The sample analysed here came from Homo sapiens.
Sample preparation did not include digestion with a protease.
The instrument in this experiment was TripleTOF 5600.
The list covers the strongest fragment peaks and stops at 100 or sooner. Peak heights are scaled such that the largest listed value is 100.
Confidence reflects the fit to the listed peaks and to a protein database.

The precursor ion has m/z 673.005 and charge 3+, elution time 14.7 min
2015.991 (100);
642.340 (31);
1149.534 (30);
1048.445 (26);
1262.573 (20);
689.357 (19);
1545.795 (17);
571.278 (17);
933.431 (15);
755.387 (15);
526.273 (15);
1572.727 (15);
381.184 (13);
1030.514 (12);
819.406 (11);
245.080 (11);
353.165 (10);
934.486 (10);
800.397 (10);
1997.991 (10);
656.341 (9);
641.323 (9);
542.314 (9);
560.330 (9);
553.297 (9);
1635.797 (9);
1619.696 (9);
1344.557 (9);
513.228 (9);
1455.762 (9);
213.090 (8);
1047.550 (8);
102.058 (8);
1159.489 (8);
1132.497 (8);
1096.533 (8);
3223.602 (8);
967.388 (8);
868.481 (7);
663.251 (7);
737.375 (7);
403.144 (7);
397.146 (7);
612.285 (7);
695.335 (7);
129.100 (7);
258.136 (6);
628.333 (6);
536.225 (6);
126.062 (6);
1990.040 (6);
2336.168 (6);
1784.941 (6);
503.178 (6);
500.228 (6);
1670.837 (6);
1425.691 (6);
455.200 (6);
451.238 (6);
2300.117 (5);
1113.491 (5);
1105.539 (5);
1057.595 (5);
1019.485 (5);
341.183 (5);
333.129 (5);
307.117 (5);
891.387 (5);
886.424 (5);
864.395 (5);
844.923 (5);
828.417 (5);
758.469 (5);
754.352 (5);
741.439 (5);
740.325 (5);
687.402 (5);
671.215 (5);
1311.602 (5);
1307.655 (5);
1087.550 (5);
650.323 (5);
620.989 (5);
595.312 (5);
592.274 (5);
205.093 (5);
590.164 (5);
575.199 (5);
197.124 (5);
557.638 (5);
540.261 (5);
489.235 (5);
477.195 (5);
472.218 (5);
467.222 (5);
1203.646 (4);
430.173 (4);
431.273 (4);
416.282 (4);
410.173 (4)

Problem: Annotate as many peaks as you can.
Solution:
  431.273 y3 +QKR
  560.330 y4 +E
  689.357 y5 +E
  933.431 y7 +DE
  467.222 y7 2+
  1048.445 y8 +D
  1149.534 y9 +T
  1262.573 y10 +L
  1545.795 y13 +VAI
  472.218 b4
  571.278 b5 +V
  755.387 b7 +AI
  868.481 b8 +L
  542.314 y4-H2O
  800.397 y6-H2O
  1132.497 y9-NH3
  828.417 y14-H2O 2+
  886.424 y15-NH3 2+
  737.375 b7-H2O
  1311.602 b12-NH3
  102.058 E immonium

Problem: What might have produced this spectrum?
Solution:
1. (ac)-ADDKVAILTDDEEEQKR [high]

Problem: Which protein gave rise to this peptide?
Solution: Major facilitator superfamily domain-containing protein 6 (MFSD6, Q6ZSS7), residues 2 to 18.